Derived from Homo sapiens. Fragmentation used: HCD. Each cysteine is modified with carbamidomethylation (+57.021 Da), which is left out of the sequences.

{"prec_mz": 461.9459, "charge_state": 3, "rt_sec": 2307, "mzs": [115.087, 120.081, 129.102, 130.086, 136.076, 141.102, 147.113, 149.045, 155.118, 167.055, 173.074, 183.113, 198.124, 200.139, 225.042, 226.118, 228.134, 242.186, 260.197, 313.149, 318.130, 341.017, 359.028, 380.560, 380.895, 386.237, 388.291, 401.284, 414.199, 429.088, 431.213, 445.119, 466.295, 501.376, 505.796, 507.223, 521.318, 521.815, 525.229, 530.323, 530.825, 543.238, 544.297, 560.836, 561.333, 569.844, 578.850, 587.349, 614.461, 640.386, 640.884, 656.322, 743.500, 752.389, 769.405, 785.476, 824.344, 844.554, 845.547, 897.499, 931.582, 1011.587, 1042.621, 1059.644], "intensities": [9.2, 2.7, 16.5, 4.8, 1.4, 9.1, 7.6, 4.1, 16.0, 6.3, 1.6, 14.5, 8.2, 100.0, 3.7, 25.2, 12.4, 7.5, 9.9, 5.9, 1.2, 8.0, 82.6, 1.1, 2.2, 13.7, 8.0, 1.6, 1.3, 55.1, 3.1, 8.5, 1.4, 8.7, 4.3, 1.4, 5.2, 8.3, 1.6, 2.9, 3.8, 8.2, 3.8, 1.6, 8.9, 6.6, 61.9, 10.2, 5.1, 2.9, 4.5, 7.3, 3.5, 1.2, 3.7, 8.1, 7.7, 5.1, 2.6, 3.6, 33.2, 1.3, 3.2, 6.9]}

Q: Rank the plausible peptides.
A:
- NIPQSTEILKKL: 99%

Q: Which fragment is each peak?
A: 260.197 y2 | 388.291 y3 | 501.376 y4 | 614.461 y5 | 743.500 y6 | 844.554 y7 | 931.582 y8 | 466.295 y8^2 | 1059.644 y9 | 530.323 y9^2 | 578.850 y10^2 | 386.237 y10^3 | 228.134 b2 | 242.186 y2-H2O | 1042.621 y9-NH3 | 521.318 y9-H2O^2 | 521.815 y9-NH3^2 | 569.844 y10-H2O^2 | 200.139 a2 | 198.124 internal PQ-CO | 226.118 internal PQ | 313.149 internal PQS | 318.130 internal STE | 414.199 internal PQST | 431.213 internal STEI | 543.238 internal PQSTE | 656.322 internal PQSTEI | 530.825 y9^2 isotope